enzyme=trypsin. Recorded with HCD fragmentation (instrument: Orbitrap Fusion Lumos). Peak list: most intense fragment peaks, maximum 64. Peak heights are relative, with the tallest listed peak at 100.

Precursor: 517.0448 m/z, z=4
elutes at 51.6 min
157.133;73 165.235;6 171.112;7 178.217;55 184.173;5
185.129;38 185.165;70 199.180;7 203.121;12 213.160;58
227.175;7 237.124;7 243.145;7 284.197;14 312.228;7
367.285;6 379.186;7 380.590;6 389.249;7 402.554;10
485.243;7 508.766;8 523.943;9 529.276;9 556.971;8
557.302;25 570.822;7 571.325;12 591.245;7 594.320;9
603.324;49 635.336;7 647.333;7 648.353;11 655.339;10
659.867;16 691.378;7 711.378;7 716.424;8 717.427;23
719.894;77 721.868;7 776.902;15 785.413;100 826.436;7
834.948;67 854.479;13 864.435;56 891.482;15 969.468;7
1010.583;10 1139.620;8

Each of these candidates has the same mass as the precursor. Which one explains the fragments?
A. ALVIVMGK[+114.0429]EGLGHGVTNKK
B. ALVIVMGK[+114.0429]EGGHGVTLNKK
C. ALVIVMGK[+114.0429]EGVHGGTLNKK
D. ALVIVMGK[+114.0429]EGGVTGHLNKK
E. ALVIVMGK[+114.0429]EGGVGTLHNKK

C

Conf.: very strong, 99%
Annotation: 157.133 -> a2; 185.129 -> b2; 185.165 -> int(LV-CO); 213.160 -> int(LV); 243.145 -> int(NK); 284.197 -> b3; 312.228 -> int(VIV); 389.249 -> y3; 523.943 -> y14(3+); 556.971 -> y15(3+); 691.378 -> y12(2+); 711.378 -> y13-NH3(2+); 717.427 -> y7; 719.894 -> y13(2+); 776.902 -> y14-NH3(2+); 785.413 -> y14(2+); 826.436 -> y15-NH3(2+); 834.948 -> y15(2+); 854.479 -> y8; 891.482 -> y16(2+); 1010.583 -> y10; 1139.620 -> y11